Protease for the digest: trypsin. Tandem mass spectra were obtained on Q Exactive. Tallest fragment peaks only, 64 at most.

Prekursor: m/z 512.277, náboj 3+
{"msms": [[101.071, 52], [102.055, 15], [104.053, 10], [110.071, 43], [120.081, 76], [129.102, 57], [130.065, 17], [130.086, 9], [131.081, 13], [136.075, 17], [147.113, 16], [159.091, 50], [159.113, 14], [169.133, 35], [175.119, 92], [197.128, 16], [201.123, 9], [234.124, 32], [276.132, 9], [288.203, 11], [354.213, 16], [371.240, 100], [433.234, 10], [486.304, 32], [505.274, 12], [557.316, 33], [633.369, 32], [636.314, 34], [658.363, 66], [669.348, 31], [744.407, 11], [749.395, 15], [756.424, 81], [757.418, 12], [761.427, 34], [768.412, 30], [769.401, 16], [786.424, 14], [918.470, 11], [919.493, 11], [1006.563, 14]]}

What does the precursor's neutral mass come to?
The value is 1533.809 Da, the product of (m/z − 1.00728) and 3.

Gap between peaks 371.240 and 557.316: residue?
The peaks are 186.076 apart, matching tryptophan (W) with residue mass 186.079.

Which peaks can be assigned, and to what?
m/z 175.12: y(1)
m/z 371.24: y(3)
m/z 557.32: y(4)
m/z 658.36: y(5)
m/z 786.42: y(6)
m/z 505.27: b(4)
m/z 636.31: b(5)
m/z 749.40: b(6)
m/z 354.21: y(3)-NH3
m/z 768.41: y(6)-H2O
m/z 769.40: y(6)-NH3
m/z 120.08: b(2)-H2O++
m/z 169.13: PV-CO internal
m/z 197.13: PV internal
m/z 276.13: QF internal
m/z 101.07: imm Q
m/z 104.05: imm M
m/z 159.09: imm W

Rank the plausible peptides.
- KQFTMLQTWPVR - 0.99

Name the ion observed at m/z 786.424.
The peak at m/z 786.424 comes from y(6), that is, the last 6 residues (QTWPVR), charge 1+.